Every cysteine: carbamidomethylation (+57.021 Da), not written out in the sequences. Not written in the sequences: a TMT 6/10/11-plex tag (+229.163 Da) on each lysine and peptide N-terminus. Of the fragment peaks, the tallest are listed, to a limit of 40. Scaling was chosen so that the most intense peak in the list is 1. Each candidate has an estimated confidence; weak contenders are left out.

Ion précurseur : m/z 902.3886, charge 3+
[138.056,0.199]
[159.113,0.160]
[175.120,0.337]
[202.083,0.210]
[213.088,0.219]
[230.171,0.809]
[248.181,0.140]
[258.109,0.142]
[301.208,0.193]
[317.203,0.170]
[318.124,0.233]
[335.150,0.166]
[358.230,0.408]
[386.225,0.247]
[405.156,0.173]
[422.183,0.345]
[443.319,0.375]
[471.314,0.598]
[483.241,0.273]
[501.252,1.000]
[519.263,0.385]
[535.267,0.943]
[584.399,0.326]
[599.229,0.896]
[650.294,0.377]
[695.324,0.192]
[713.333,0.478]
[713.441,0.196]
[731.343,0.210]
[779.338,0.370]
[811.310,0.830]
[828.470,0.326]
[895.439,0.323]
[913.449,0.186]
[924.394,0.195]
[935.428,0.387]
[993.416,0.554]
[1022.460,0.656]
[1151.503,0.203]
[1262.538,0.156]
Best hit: SS(+79.97)DPDLSVNSDQESGVEDLSCR (prob. 0.95)
Mods: phosphorylation on S2
Molecular formula: C101[13C]4H171N29[15N]O49PS
Explained intensity: 71%
Bonds covered: 13 of 21
Source protein: Phosphatidylinositol-3-phosphate phosphatase MTMR7 (Mtmr7, Q9Z2C9)
Protein's organism: Mus musculus
What each peak is:
[138.056,0.199] <?>
[159.113,0.160] <?>
[175.120,0.337] <y1+>
[202.083,0.210] <int NS>
[213.088,0.219] <int DP>
[230.171,0.809] <cleaved tag>
[248.181,0.140] <?>
[258.109,0.142] <int QE>
[301.208,0.193] <?>
[317.203,0.170] <b1+>
[318.124,0.233] <y2-NH3+>
[335.150,0.166] <y2+>
[358.230,0.408] <?>
[386.225,0.247] <b2-H3PO4+>
[405.156,0.173] <y3-NH3+>
[422.183,0.345] <y3+>
[443.319,0.375] <?>
[471.314,0.598] <?>
[483.241,0.273] <?>
[501.252,1.000] <b3-H3PO4+>
[519.263,0.385] <?>
[535.267,0.943] <y4+>
[584.399,0.326] <?>
[599.229,0.896] <b3+>
[650.294,0.377] <y5+>
[695.324,0.192] <?>
[713.333,0.478] <b5-H3PO4+>
[713.441,0.196] <?>
[731.343,0.210] <?>
[779.338,0.370] <y6+>
[811.310,0.830] <b5+>
[828.470,0.326] <?>
[895.439,0.323] <?>
[913.449,0.186] <b7-H3PO4+>
[924.394,0.195] <b6+>
[935.428,0.387] <y8+>
[993.416,0.554] <b7-H2O+>
[1022.460,0.656] <y9+>
[1151.503,0.203] <y10+>
[1262.538,0.156] <y11-NH3+>

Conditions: The biological source of the sample is Mus musculus. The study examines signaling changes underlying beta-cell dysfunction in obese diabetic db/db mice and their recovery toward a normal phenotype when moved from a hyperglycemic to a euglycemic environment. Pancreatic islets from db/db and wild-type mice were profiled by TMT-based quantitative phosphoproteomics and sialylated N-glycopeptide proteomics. Recorded for this sample: strain: C57BL/6J; material: pancreatic islets.